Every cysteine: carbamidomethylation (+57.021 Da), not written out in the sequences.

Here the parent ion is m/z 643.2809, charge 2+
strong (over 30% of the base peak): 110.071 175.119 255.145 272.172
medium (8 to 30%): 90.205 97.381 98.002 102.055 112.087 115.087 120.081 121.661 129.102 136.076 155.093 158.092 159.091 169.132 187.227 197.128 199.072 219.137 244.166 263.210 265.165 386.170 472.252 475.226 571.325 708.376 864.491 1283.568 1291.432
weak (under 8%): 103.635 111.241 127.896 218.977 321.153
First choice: EDDSMHVAEPR (very high, 99%)
Modifications: none
Chemical formula: C51H80N16O21S
Precursor mass error: +5.3 ppm
Bond coverage: 5 of 10
Measured neutral mass: 1284.547 Da
Residues the ladder does not order: E1-M5, A8-E9
Fragment assignments:
a1 102.055
H immonium 110.071
R-NH3 immonium 112.087
y1-NH3 158.092
y1 175.119
y2-NH3 255.145
y2 272.172
y4 472.252
y5 571.325
y6 708.376

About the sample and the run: Sample organism: Chlamydomonas reinhardtii. Conditions of this sample: strain: M32; genotype: wild type; material: isolated cilia. Digested with trypsin. Recorded with HCD fragmentation (instrument: Q Exactive HF).